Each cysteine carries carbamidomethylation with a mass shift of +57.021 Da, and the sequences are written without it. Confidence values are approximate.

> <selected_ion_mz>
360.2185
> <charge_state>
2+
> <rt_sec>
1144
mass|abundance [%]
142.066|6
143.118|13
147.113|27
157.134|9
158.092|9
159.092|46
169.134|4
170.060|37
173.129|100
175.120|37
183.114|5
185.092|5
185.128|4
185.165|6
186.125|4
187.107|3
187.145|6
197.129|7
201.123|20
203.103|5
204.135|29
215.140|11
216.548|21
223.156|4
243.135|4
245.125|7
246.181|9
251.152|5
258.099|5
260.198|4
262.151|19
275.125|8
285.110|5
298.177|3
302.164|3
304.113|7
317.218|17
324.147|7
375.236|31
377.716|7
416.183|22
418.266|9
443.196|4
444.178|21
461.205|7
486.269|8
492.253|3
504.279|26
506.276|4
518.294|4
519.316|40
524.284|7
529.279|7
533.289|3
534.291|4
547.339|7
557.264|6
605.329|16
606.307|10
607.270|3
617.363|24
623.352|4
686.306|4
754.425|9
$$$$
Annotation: {"147.11": "y1", "204.14": "y2", "317.22": "y3", "418.27": "y4", "519.32": "y5", "201.12": "b2", "186.13": "y2-H2O", "187.11": "y2-NH3", "183.11": "b2-H2O", "173.13": "a2"}
Rank 1: SLTTLGK
Confidence: 95%
Modified residues: none
Formula: C31H58N8O11
Theoretical neutral mass: 718.4225 Da
Precursor mass error: -0.1 ppm
Intensity explained: 32%
Backbone bonds with an ion: 5 of 6
Precursor neutral mass: 718.422 Da
Stretches of unproven order: S1-L2
Likely interfering peptide: WHHLELSR, 3+, precursor 359.86. Ions: y1 175.12, y2 262.15, b2 324.15, y3 375.24, b3 461.21, y4 504.28, y5 617.36, y6 754.43

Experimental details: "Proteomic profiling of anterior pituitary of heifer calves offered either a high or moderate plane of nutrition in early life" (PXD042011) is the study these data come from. The sample material stems from Bos taurus. Sample conditions: material: anterior pituitary; treatment: high plane of nutrition; time: 21 weeks of age. The peptides come from proteins digested with trypsin. Instrument: Q Exactive HF, HCD.